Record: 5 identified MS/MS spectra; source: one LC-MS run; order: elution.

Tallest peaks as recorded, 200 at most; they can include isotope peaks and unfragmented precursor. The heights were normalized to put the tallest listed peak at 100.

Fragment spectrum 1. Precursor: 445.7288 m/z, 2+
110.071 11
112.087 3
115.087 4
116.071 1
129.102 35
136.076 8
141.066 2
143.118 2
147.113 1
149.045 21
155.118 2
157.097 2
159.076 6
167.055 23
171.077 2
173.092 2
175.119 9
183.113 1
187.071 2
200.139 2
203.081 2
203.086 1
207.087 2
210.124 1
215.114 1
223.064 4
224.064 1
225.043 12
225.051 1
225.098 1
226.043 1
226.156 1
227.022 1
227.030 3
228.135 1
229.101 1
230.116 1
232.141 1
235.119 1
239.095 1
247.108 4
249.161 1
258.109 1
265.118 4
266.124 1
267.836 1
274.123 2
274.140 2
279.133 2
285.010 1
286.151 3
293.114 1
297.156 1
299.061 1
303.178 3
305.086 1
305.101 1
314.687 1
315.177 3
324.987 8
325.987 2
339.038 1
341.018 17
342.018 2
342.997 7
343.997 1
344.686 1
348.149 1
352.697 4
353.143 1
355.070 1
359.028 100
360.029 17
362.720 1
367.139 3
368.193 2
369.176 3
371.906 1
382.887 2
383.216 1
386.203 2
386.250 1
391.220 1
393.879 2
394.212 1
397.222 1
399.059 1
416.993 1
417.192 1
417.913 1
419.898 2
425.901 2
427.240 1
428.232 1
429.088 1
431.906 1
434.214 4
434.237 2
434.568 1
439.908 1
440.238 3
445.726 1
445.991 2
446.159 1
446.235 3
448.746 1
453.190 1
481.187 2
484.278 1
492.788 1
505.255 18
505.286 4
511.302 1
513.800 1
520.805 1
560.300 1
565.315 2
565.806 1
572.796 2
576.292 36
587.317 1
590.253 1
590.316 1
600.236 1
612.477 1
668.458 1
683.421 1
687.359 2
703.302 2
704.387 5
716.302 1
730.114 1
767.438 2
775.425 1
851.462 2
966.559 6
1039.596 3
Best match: DAKAAMAGR
Reliability: 0.99
Other candidates: none in contention
Chemical formula: C35H63N13O12S
Explained intensity: 21%
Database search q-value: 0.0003
Taxon: Homo sapiens
Fragment assignments: 175.119 [y1], 232.141 [y2], 303.178 [y3], 434.214 [y4], 505.255 [y5], 576.292 [y6], 704.387 [y7], 352.697 [y7++], 775.425 [y8], 187.071 [b2], 386.203 [b4], 215.114 [y2-NH3], 286.151 [y3-NH3], 417.192 [y4-NH3], 687.359 [y7-NH3], 297.156 [b3-H2O], 368.193 [b4-H2O], 369.176 [b4-NH3], 159.076 [a2], 445.726 [parent++], 274.123 [int(AAM)], 112.087 [Imm-R-NH3]

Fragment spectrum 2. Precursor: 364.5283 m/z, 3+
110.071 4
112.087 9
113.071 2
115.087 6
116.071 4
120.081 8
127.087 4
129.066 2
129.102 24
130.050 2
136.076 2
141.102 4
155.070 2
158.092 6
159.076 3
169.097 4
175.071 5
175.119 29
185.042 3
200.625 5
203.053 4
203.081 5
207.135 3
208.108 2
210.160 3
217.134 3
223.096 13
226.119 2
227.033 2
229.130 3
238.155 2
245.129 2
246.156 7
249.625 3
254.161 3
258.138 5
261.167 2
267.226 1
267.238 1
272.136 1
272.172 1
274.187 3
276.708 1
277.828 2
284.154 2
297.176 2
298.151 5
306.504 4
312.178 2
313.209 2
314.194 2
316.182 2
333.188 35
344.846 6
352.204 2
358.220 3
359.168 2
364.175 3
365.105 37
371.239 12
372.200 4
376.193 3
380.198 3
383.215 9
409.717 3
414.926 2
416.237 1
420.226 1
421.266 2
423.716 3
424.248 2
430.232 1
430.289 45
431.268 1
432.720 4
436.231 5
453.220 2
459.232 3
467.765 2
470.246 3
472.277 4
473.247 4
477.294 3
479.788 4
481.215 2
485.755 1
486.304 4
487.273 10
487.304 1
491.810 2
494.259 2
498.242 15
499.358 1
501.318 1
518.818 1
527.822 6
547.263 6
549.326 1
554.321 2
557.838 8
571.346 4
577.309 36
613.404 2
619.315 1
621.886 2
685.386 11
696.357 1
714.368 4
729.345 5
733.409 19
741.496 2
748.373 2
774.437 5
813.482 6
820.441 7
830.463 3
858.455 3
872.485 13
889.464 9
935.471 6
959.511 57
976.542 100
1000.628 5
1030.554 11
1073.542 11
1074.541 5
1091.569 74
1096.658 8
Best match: DSRRPFSAR
Reliability: 0.99
Other candidates: none in contention
Chemical formula: C45H74N18O14
Explained intensity: 50%
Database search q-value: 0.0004
Taxon: Homo sapiens
Fragment assignments: 175.119 [y1], 246.156 [y2], 333.188 [y3], 577.309 [y5], 733.409 [y6], 297.176 [y7+++], 976.542 [y8], 359.168 [b3], 258.138 [b4++], 380.198 [b6++], 423.716 [b7++], 459.232 [b8++], 158.092 [y1-NH3], 229.130 [y2-NH3], 872.485 [y7-NH3], 959.511 [y8-NH3], 498.242 [b4-NH3], 249.625 [b4-NH3++], 298.151 [b5-NH3++], 175.071 [a2], 1091.569 [parent], 159.076 [int(SA)], 217.134 [int(PF-CO)], 245.129 [int(PF)], 254.161 [int(RP)], 313.209 [int(RR)], 112.087 [Imm-R-NH3], 120.081 [Imm-F]

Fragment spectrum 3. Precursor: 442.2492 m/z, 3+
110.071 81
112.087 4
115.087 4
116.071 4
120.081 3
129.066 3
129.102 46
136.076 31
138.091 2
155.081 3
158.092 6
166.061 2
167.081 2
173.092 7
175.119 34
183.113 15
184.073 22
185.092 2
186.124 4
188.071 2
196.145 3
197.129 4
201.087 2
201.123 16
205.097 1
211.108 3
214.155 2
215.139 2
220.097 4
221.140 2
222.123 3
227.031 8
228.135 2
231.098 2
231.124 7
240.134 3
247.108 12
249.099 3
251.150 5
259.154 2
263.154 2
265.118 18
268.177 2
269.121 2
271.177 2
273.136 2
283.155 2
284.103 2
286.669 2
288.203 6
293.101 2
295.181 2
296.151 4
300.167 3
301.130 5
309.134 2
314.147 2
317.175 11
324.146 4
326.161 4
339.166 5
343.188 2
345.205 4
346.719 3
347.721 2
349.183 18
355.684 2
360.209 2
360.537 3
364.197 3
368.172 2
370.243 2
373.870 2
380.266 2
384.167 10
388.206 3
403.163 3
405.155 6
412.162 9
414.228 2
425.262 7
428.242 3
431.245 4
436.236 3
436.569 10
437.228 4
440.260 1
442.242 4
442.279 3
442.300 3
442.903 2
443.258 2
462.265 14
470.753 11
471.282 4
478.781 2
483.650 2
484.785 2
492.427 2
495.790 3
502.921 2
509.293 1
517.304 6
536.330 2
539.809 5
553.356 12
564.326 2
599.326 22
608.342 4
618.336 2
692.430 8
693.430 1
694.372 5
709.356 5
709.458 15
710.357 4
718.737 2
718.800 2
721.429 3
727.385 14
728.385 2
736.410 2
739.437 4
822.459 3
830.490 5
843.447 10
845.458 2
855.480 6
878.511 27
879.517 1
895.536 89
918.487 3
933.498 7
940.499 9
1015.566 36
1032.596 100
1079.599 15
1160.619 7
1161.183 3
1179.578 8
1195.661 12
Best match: EVQLKQHISSR
Reliability: 0.99
Other candidates: none in contention
Chemical formula: C56H97N19O18
Explained intensity: 24%
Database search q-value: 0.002
Taxon: Homo sapiens
Fragment assignments: 175.119 [y1], 349.183 [y3], 462.265 [y4], 599.326 [y5], 300.167 [y5++], 727.385 [y6], 364.197 [y6++], 855.480 [y7], 428.242 [y7++], 484.785 [y8++], 158.092 [y1-NH3], 355.684 [y6-NH3++], 1079.599 [y9-NH3], 539.809 [y9-H2O++], 211.108 [b2-H2O], 339.166 [b3-H2O], 845.458 [b7-H2O], 201.123 [a2], 370.243 [int(QLK)], 110.071 [Imm-H], 112.087 [Imm-R-NH3], 728.385 [y6 13C]
Probably mixed in: EYHWRKHLR (3+, m/z 442.24): 288.203 [y2], 425.262 [y3], 553.356 [y4], 709.458 [y5], 895.536 [y6], 1032.596 [y7], 1195.661 [y8]

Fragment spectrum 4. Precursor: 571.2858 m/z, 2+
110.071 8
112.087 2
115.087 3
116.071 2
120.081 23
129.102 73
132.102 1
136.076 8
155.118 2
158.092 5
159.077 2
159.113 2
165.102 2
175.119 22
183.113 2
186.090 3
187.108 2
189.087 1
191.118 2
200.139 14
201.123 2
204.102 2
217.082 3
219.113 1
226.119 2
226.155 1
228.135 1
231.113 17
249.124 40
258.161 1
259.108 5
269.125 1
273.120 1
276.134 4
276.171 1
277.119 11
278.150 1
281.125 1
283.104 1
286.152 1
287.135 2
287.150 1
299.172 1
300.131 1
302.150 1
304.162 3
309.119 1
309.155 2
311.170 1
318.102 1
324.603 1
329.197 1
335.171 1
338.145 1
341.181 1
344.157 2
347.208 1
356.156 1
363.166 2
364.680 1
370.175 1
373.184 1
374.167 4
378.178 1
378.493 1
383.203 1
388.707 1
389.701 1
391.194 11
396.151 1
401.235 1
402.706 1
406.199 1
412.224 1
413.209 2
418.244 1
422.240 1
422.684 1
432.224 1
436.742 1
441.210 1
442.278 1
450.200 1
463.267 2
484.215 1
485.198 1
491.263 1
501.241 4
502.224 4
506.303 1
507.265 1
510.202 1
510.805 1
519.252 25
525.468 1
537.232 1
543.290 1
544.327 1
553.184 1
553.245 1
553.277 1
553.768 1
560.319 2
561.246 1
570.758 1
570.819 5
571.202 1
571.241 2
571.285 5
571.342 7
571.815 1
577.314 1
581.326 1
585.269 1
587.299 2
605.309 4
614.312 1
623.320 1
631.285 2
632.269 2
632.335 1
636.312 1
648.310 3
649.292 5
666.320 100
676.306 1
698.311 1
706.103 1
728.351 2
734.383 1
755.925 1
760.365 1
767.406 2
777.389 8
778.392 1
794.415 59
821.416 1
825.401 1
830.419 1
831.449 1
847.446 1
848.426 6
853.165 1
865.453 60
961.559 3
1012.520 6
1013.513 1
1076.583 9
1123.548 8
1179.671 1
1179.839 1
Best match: EFAKFQSER
Reliability: 0.99
Other candidates: none in contention
Chemical formula: C51H76N14O16
Explained intensity: 64%
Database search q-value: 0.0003
Taxon: Homo sapiens
Fragment assignments: 175.119 [y1], 304.162 [y2], 391.194 [y3], 519.252 [y4], 666.320 [y5], 794.415 [y6], 865.453 [y7], 1012.520 [y8], 277.119 [b2], 623.320 [b5], 158.092 [y1-NH3], 286.152 [y2-H2O], 287.135 [y2-NH3], 373.184 [y3-H2O], 374.167 [y3-NH3], 501.241 [y4-H2O], 502.224 [y4-NH3], 648.310 [y5-H2O], 649.292 [y5-NH3], 777.389 [y6-NH3], 388.707 [y6-H2O++], 847.446 [y7-H2O], 848.426 [y7-NH3], 259.108 [b2-H2O], 605.309 [b5-H2O], 249.124 [a2], 571.285 [parent++], 189.087 [int(SE-CO)], 191.118 [int(FA-CO)], 200.139 [int(AK)], 217.082 [int(SE)], 219.113 [int(FA)], 276.134 [int(FQ)], 276.171 [int(KF)], 347.208 [int(FAK)], 363.166 [int(FQS)], 491.263 [int(KFQS)], 112.087 [Imm-R-NH3], 120.081 [Imm-F], 778.392 [y6-NH3 13C]

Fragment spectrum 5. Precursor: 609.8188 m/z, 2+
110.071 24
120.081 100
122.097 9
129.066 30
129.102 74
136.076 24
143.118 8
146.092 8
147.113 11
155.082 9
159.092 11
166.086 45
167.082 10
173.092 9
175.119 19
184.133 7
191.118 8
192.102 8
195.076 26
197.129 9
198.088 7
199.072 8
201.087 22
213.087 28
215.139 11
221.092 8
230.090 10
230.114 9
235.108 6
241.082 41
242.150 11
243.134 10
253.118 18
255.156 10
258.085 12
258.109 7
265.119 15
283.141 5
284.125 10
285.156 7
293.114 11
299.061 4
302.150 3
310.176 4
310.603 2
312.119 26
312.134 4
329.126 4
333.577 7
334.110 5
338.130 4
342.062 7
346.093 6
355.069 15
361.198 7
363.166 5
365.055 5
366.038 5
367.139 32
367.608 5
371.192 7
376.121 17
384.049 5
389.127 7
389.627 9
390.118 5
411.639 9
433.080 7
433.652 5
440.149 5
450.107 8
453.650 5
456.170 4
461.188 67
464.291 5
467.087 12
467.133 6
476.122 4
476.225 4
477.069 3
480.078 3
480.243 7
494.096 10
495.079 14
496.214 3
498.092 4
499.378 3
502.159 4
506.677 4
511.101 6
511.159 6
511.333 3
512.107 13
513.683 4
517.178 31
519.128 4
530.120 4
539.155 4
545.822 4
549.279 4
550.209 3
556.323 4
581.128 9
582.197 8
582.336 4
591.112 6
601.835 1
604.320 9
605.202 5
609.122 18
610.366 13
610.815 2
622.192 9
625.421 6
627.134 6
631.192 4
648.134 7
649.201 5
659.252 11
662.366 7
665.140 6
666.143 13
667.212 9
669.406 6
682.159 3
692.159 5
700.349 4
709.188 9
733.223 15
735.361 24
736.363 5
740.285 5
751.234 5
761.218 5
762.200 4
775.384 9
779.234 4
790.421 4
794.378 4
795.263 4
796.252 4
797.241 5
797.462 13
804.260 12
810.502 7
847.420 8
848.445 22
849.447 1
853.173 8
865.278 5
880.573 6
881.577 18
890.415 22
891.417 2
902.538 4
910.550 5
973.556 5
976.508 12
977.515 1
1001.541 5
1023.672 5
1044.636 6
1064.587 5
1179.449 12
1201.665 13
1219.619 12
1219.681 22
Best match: LEQIMKDRW
Reliability: 0.90
Other candidates: none in contention
Chemical formula: C54H87N15O15S
Explained intensity: 8%
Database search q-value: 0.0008
Fragment assignments: 361.198 [y2], 476.225 [y3], 604.320 [y4], 735.361 [y5], 848.445 [y6], 976.508 [y7], 243.134 [b2], 371.192 [b3], 480.243 [y7-NH3++], 215.139 [a2], 159.092 [Imm-W], 736.363 [y5 13C], 849.447 [y6 13C], 977.515 [y7 13C]

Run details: The sample under study is from Homo sapiens. Experimental condition: material: lung tumor tissue; clinical group: non-small cell lung carcinoma; extract: MHC class I immunoprecipitation (W6/32), eluted peptides. Keep in mind that nobody digested this sample with a protease before measuring it. The instrument in this experiment was orbitrap.